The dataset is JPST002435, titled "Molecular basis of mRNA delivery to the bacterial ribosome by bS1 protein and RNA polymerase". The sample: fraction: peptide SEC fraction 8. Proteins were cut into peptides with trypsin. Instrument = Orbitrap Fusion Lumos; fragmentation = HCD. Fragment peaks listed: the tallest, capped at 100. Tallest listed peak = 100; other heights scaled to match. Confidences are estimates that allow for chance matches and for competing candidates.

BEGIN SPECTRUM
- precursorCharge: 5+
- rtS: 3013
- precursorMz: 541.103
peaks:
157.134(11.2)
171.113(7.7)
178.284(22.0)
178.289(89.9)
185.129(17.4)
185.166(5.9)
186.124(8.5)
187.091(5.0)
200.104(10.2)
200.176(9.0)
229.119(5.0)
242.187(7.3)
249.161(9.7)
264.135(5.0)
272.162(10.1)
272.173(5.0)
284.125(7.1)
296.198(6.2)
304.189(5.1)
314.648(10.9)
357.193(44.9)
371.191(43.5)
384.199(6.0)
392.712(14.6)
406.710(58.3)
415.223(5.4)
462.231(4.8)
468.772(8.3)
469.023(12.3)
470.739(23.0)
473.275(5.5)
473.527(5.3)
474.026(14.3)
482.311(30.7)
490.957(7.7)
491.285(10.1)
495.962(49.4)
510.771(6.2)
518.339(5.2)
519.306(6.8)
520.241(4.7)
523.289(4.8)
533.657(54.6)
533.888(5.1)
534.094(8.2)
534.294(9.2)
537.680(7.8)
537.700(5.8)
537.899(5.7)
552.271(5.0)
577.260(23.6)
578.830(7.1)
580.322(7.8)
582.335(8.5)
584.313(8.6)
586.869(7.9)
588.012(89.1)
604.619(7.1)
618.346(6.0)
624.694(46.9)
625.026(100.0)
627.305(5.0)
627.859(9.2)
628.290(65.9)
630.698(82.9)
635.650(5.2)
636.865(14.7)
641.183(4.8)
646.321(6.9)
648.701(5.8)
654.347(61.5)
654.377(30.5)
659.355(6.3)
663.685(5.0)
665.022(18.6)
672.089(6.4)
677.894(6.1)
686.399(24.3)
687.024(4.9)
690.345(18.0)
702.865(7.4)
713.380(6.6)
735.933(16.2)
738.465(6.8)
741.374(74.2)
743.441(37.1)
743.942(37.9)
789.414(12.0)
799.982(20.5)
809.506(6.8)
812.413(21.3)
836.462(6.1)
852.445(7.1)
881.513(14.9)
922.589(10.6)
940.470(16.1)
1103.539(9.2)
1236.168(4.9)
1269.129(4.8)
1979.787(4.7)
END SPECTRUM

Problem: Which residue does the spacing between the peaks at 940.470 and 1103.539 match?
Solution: That is a gap of 163.069, so it matches tyrosine (Y) (residue mass 163.063).

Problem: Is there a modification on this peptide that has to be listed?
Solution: No, none.

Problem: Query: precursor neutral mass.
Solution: In daltons, 2700.479, from (m/z − 1.00728) × 5.

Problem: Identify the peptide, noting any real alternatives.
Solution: {"MRPENLAQYIGQQHLLAAGKPLPR": 0.99}

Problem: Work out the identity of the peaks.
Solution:
y2: 272.173
y4: 482.311
y7: 738.465
y8: 809.506
y9: 922.589
y10(2+): 518.339
y11(2+): 586.869
y14(2+): 743.441
y14(3+): 495.962
y15(2+): 799.982
y15(3+): 533.657
y16(2+): 881.513
y16(3+): 588.012
y17(3+): 630.698
y18(3+): 654.377
b5: 628.290
b5(2+): 314.648
b6: 741.374
b6(2+): 371.191
b7: 812.413
b7(2+): 406.710
b8: 940.470
b8(2+): 470.739
b9: 1103.539
b9(2+): 552.271
b8-NH3(2+): 462.231
a6: 713.380
p-NH3(5+): 537.700
internal LA-CO: 157.134
internal IG: 171.113
internal LA: 185.129
internal GK: 186.124
internal AQ: 200.104
p-NH3(5+)+i: 537.899
y14(2+)+i: 743.942

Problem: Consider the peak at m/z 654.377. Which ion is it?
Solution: The signal at m/z 654.377 corresponds to y18(3+), namely the last 18 residues (AQYIGQQHLLAAGKPLPR), charge 3+.

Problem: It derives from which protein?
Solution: Replication-associated recombination protein A (rarA, P0AAZ6), residues 20 to 43.

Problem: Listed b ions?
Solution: b5, b6, b7, b8 and b9.

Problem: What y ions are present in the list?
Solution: y2, y4, y7, y8, y9, y10, y11, y14, y15, y16, y17 and y18.